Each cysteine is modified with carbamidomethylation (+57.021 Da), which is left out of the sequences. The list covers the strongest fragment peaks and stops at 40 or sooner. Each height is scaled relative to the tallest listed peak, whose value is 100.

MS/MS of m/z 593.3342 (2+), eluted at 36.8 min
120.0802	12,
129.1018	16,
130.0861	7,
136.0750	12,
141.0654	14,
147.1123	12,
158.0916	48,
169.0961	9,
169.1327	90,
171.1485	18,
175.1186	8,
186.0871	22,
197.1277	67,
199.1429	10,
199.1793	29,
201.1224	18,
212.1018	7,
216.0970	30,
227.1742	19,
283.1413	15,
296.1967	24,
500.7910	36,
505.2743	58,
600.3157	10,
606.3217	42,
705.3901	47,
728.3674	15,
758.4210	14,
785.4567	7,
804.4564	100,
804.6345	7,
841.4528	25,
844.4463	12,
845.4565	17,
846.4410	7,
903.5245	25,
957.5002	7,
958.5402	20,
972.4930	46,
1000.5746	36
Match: NAPVVVTPNFK (prob. 99%)
Modifications: none | Elemental formula: C55H88N14O15 | Calculated monoisotopic mass: 1184.6554 Da | Precursor error: -1.3 ppm | Share of listed intensity explained: 71% | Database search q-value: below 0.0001 | Observed mass: 1184.654 Da | Order taken from the database: N1-A2, P8-F10
Peak assignments: y1 +K (147.1123); y4 +PNF (505.2743); y5 +T (606.3217); y6 +V (705.3901); y7 +V (804.4564); y8 +V (903.5245); y9 +P (1000.5746); y9^2+ (500.7910); b2 +NA (186.0871); b3 +P (283.1413); y1-H2O (129.1018); y1-NH3 (130.0861); a2 (158.0916); int(AP) (169.0961); int(PV-CO) (169.1327); int(VV-CO) (171.1485); int(PV) (197.1277); int(VV) (199.1429); int(VT) (201.1224); int(PN) (212.1018); int(PVV) (296.1967); imm F (120.0802)

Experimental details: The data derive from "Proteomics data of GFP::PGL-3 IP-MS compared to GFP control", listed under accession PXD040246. The analysed material came from Caenorhabditis elegans. The sample was digested using trypsin. Instrument and fragmentation method: Orbitrap Exploris 480, HCD.